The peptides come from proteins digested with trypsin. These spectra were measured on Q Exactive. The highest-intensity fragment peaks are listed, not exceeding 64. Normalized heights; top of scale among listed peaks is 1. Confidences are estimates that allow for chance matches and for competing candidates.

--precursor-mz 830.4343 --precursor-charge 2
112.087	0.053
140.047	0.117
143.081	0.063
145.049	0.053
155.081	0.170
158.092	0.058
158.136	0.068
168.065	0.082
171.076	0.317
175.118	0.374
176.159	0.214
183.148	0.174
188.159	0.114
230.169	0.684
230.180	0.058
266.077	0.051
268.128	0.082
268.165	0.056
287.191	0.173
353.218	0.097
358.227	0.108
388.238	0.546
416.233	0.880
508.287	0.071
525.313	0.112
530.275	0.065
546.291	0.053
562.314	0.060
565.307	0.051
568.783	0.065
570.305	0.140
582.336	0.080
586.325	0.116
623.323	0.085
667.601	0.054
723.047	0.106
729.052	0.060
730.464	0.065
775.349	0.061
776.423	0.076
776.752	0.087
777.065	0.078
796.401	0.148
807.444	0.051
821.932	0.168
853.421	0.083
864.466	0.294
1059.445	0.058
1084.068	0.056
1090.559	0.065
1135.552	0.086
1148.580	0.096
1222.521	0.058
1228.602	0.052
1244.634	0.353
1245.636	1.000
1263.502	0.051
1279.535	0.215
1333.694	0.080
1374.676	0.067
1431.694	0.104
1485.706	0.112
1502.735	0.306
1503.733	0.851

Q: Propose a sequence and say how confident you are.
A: (+229.16)-GEPGPEGPQGPPGVR
How sure: 99%

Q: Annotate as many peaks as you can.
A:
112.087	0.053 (immonium R-NH3)
140.047	0.117 (unassigned)
143.081	0.063 (unassigned)
145.049	0.053 (unassigned)
155.081	0.170 (unassigned)
158.092	0.058 (y1-NH3)
158.136	0.068 (unassigned)
168.065	0.082 (unassigned)
171.076	0.317 (unassigned)
175.118	0.374 (y1)
176.159	0.214 (unassigned)
183.148	0.174 (unassigned)
188.159	0.114 (unassigned)
230.169	0.684 (cleaved tag)
230.180	0.058 (unassigned)
266.077	0.051 (unassigned)
268.128	0.082 (unassigned)
268.165	0.056 (unassigned)
287.191	0.173 (b1)
353.218	0.097 (unassigned)
358.227	0.108 (unassigned)
388.238	0.546 (a2)
416.233	0.880 (b2)
508.287	0.071 (y5-NH3)
525.313	0.112 (y5)
530.275	0.065 (unassigned)
546.291	0.053 (unassigned)
562.314	0.060 (unassigned)
565.307	0.051 (y6-NH3)
568.783	0.065 (unassigned)
570.305	0.140 (b4)
582.336	0.080 (y6)
586.325	0.116 (unassigned)
623.323	0.085 (unassigned)
667.601	0.054 (unassigned)
723.047	0.106 (unassigned)
729.052	0.060 (unassigned)
730.464	0.065 (unassigned)
775.349	0.061 (unassigned)
776.423	0.076 (unassigned)
776.752	0.087 (unassigned)
777.065	0.078 (unassigned)
796.401	0.148 (b6)
807.444	0.051 (y8)
821.932	0.168 (unassigned)
853.421	0.083 (b7)
864.466	0.294 (y9)
1059.445	0.058 (unassigned)
1084.068	0.056 (unassigned)
1090.559	0.065 (y11)
1135.552	0.086 (b10)
1148.580	0.096 (unassigned)
1222.521	0.058 (unassigned)
1228.602	0.052 (unassigned)
1244.634	0.353 (y13)
1245.636	1.000 (unassigned)
1263.502	0.051 (unassigned)
1279.535	0.215 (unassigned)
1333.694	0.080 (unassigned)
1374.676	0.067 (unassigned)
1431.694	0.104 (unassigned)
1485.706	0.112 (unassigned)
1502.735	0.306 (unassigned)
1503.733	0.851 (unassigned)

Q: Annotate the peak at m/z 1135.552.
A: That peak, m/z 1135.552, is b10: the first 10 residues (GEPGPEGPQG), charge 1+.